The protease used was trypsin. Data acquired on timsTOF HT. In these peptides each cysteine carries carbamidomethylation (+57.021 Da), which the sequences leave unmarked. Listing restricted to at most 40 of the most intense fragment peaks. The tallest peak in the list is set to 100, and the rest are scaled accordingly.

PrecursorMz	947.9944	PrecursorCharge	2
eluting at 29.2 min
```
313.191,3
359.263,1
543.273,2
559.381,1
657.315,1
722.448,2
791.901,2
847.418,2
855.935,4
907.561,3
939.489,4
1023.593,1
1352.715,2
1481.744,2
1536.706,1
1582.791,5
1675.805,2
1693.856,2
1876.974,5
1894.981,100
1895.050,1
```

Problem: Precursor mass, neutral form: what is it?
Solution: Multiplying (m/z − 1.00728) by 2 gives a neutral mass of 1893.974 Da.

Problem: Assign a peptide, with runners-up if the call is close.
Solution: AIQTENSEN(deam)GKYTVIVK (confidence 90%)

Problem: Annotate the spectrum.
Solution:
313.19,b3
359.26,y3
543.27,b5
559.38,y5
657.32,b6
722.45,y6
791.90,y14^2
847.42,y15-NH3^2
855.94,y15^2
907.56,y8
939.49,p-NH3^2
1352.72,y12
1481.74,y13
1536.71,b14
1582.79,y14
1693.86,y15-NH3
1894.98,p

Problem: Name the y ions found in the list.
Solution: y3, y5, y6, y8, y12, y13, y14 and y15.

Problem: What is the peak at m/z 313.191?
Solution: The annotation at m/z 313.191 is b3, which stands for the first 3 residues (AIQ), charge 1+.

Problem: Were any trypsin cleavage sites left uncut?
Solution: The count is 1, after K11.

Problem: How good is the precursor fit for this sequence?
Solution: +3.1 ppm, based on a calculated m/z of 947.9915.